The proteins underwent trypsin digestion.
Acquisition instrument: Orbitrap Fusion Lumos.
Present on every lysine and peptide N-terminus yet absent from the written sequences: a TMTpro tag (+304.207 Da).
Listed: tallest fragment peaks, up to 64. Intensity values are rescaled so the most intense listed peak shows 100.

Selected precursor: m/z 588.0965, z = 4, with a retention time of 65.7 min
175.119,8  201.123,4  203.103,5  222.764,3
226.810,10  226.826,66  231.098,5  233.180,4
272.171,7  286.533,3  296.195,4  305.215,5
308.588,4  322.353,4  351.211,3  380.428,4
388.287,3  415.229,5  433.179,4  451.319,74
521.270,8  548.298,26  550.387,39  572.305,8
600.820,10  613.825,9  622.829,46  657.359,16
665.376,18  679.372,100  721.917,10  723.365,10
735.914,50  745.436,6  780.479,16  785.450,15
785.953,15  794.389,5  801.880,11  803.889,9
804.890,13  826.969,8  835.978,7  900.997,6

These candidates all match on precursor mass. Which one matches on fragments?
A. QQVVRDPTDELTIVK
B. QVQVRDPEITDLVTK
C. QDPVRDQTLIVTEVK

C
Count of matched b and y ions: 2 for A, 2 for B and 10 for C.

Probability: 0.99
Ions assigned:
451.319: y1
550.387: y2
780.479: y4
548.298: b2
572.305: b7^2
622.829: b8^2
679.372: b9^2
735.914: b10^2
785.450: b11^2
835.978: b12^2
613.825: b8-18^2
826.969: b12-18^2
201.123: VT internal
203.103: TE-28 internal
231.098: TE internal
305.215: whole tag
785.953: b11^2+i